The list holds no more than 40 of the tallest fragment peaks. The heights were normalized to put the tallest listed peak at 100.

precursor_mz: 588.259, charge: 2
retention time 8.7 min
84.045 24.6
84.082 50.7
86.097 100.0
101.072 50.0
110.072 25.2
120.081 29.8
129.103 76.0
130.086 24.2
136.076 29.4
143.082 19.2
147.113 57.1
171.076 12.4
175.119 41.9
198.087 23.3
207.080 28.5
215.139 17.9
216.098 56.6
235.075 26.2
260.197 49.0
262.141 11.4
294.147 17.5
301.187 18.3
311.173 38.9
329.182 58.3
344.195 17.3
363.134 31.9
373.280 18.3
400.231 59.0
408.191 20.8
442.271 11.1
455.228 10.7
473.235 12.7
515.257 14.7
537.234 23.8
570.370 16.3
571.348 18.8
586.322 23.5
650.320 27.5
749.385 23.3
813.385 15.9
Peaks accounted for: 147.113 -> y1 +K, 294.147 -> y2 +M(ox), 408.191 -> y3 +N, 537.234 -> y4 +E, 650.320 -> y5 +L, 813.385 -> y6 +Y, 235.075 -> b2 +M(ox)S, 363.134 -> b3 +Q, 129.103 -> y1-H2O, 130.086 -> y1-NH3, 344.195 -> y3-CH4SO, 473.235 -> y4-CH4SO, 586.322 -> y5-CH4SO, 749.385 -> y6-CH4SO, 171.076 -> b2-CH4SO, 207.080 -> a2, 84.045 -> immonium E-H2O, 84.082 -> immonium K-NH3, 86.097 -> immonium L/I, 101.072 -> immonium Q, 136.076 -> immonium Y
Sequence: M(ox)SQYLENM(ox)K
ID confidence: 99%
PTMs: oxidation on M1 and oxidation on M8 | Molecular formula: C48H78N12O18S2 | Bonds covered: 7 of 8 | Precursor neutral mass: 1174.503 Da

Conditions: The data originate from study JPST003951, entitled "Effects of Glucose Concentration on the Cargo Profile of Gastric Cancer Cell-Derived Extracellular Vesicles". The sample comes from Mus musculus. The study asks how glucose availability shapes the cargo of extracellular vesicles released by gastric cancer cells. GAN-KP mouse gastric cancer cells were cultured in normal glucose, high glucose or long-term high glucose (a model of chronic diabetes), and EVs from the conditioned media were profiled by proteomics and transcriptomics. Sample details: strain: GAN-KP gastric cancer cells; material: extracellular vesicles from conditioned medium. The protein sample was treated with trypsin for digestion. The instrument used was Q Exactive.